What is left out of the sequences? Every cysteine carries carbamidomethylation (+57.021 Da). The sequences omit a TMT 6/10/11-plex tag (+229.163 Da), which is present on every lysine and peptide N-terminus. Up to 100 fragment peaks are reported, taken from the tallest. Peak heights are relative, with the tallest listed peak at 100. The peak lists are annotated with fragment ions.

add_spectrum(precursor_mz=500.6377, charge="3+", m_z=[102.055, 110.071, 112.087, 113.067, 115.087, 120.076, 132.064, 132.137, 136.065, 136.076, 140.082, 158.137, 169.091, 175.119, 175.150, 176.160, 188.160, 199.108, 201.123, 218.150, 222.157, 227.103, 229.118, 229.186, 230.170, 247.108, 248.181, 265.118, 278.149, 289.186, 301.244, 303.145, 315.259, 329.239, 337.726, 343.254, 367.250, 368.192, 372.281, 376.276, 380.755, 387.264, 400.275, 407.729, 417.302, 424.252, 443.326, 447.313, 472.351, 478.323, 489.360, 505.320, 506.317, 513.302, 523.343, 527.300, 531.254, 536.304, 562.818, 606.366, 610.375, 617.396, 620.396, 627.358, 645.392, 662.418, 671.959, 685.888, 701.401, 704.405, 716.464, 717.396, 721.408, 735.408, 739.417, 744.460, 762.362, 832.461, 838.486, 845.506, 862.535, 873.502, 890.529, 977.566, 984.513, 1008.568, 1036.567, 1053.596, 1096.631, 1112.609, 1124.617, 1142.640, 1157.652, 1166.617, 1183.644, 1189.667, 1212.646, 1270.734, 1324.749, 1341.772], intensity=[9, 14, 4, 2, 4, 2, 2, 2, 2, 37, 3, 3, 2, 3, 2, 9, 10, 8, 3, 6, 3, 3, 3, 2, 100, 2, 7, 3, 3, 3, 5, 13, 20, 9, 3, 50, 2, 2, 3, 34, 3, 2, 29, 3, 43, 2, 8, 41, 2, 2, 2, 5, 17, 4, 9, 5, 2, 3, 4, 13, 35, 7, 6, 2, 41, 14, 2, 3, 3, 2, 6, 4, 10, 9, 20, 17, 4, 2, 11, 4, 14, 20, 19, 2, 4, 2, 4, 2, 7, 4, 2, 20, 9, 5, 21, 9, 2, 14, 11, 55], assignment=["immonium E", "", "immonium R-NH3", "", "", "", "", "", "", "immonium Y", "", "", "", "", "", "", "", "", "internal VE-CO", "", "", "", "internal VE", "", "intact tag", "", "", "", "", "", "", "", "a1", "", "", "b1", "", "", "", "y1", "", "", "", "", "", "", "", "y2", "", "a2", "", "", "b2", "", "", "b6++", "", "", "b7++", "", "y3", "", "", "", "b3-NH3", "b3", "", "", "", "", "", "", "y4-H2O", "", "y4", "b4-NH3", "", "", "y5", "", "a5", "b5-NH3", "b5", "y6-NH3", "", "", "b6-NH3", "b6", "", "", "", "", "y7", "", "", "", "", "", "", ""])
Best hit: LYRVEYAK - 99%
Formula: C65[13C]8H116N14[15N]2O17; Theoretical neutral mass: 1498.8913 Da; Precursor mass error: -0.0 ppm; Intensity explained: 53%; Backbone bonds with an ion: 7 of 7; Protein match: Poly [ADP-ribose] polymerase 1 (PARP1, P09874); Taxon: Homo sapiens; Measured neutral mass: 1498.891 Da; Order not fixed by the main ion series: none

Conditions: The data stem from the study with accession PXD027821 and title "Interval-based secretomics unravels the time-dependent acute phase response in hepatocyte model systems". Organism of origin: Homo sapiens. Conditions of this sample: material: secretome (cell culture supernatant). Digestion of the proteins employed trypsin. Instrument used: Q Exactive.